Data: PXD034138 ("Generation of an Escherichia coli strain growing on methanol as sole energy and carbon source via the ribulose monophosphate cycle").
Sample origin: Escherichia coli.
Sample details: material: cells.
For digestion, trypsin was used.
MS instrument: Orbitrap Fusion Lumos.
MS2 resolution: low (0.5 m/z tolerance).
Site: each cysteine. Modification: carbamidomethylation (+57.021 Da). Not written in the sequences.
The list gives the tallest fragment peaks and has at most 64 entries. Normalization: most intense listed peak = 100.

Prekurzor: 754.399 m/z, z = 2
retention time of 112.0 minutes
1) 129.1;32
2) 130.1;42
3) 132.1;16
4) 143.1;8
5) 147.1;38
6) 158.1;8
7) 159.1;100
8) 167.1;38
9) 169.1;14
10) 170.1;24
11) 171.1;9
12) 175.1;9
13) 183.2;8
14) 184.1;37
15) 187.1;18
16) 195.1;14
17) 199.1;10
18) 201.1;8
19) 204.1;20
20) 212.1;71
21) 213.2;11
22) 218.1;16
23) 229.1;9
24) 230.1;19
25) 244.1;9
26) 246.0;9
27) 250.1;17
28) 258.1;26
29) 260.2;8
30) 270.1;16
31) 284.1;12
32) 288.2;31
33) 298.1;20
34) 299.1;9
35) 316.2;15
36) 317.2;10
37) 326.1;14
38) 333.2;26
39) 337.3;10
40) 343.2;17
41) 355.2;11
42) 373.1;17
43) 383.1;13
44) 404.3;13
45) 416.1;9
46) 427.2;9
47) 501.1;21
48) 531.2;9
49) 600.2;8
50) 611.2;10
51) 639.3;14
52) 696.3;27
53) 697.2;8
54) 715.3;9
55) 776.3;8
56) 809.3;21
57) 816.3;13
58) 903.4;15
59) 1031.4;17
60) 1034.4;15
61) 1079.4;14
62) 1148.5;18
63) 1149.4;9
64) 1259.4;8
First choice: [-17.0265]-QATAFHGIPAVDLGK
Assignment confidence: near certain
Modifications: cyclisation to pyroglutamate on the N-terminus
Calculated mass: 1506.7831 Da
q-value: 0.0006
Organism: Escherichia coli
Observed mass: 1506.783 Da
Order not shown by the fragments: Q1-A2, F5-H6, P9-A10, V11-L13
Labelled peaks:
147.1: y1
204.1: y2
531.2: y5
183.2: b2
284.1: b3
355.2: b4
639.3: b6
696.3: b7
809.3: b8
129.1: y1-H2O
130.1: y1-NH3
187.1: y2-NH3
337.3: b4-H2O
611.2: a6
697.2: b7 13C